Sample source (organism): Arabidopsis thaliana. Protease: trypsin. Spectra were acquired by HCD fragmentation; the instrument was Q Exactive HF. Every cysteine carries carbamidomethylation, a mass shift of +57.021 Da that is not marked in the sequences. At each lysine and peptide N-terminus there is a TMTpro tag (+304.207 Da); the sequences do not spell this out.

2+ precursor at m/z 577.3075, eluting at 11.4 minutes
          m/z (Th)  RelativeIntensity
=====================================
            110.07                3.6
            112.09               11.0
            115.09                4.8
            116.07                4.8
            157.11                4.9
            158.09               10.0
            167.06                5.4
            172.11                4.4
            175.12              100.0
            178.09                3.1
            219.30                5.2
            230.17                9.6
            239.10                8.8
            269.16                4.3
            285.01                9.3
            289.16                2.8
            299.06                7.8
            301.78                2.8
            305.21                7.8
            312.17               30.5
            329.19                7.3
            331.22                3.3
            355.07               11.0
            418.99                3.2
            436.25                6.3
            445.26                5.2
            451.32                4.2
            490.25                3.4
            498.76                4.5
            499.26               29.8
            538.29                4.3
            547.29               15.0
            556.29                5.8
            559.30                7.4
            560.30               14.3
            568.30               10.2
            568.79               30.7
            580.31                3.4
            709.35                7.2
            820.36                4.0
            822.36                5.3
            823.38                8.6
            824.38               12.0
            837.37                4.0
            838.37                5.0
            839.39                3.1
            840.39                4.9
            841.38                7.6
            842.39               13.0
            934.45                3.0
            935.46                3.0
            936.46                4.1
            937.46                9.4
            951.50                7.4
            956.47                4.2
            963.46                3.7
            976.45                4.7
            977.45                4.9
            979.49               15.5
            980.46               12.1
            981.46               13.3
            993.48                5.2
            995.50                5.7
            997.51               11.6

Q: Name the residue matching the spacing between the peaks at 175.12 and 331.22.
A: Here the gap is 156.10, a match for arginine (R) with its residue mass of 156.10.

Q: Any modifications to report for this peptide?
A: None to report.

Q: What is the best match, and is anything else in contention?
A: MGSENRR (0.95)

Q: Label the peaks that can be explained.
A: [(112.09, "Imm-R-NH3"), (157.11, "y1-H2O"), (158.09, "y1-NH3"), (175.12, "y1"), (305.21, "cleaved tag"), (331.22, "y2"), (436.25, "b1"), (445.26, "y3"), (490.25, "b6 2+"), (556.29, "y4-H2O"), (568.30, "parent-H2O 2+"), (568.79, "parent-NH3 2+"), (580.31, "b3"), (709.35, "b4"), (823.38, "b5"), (951.50, "a6"), (979.49, "b6")]

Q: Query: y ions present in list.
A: y1, y2 and y3.

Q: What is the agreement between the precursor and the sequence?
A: Against the calculated m/z of 577.3070, the error is +0.9 ppm.